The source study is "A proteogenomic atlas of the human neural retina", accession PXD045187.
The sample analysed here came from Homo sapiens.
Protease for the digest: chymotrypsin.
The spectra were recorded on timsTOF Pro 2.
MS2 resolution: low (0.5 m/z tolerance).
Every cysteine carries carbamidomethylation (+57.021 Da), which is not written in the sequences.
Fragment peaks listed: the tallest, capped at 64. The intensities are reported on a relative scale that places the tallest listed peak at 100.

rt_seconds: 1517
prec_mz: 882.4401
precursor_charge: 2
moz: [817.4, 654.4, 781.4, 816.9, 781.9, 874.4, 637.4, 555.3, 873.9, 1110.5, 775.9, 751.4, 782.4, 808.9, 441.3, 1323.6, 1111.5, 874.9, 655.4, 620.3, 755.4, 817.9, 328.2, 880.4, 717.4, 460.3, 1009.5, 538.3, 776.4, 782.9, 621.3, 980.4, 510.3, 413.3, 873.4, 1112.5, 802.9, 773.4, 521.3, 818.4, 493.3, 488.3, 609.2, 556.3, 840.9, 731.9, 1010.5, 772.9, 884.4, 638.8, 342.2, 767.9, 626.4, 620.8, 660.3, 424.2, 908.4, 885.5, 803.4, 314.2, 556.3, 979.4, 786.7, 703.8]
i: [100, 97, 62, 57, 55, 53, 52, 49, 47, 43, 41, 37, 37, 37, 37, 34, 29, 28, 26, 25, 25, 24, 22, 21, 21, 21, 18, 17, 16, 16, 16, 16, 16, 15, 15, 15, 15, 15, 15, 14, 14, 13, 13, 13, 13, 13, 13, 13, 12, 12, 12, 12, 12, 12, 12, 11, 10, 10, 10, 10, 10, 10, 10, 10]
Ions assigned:
| m/z | ion |
|---|---|
| 654.4 | b6 |
| 781.4 | b13^2 |
| 816.9 | b14^2 |
| 637.4 | b6-17 |
| 555.3 | b5 |
| 873.9 | prec-18^2 |
| 1110.5 | y9 |
| 775.9 | y13^2 |
| 751.4 | y6 |
| 441.3 | b4 |
| 1323.6 | y11 |
| 1111.5 | y9+i |
| 655.4 | b6+i |
| 755.4 | b7 |
| 328.2 | b3 |
| 880.4 | y7 |
| 460.3 | y4 |
| 1009.5 | y8 |
| 538.3 | b5-17 |
| 413.3 | a4 |
| 556.3 | b5+i |
| 1010.5 | y8+i |
| 884.4 | b8 |
| 626.4 | a6 |
| 424.2 | b4-17 |
| 314.2 | y3-18 |
Putative peptide: VNNLNVTEEKYQEAL
How sure: firm
PTMs: none | Chemical formula: C76H122N20O28 | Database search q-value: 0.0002 | Precursor neutral mass: 1762.866 Da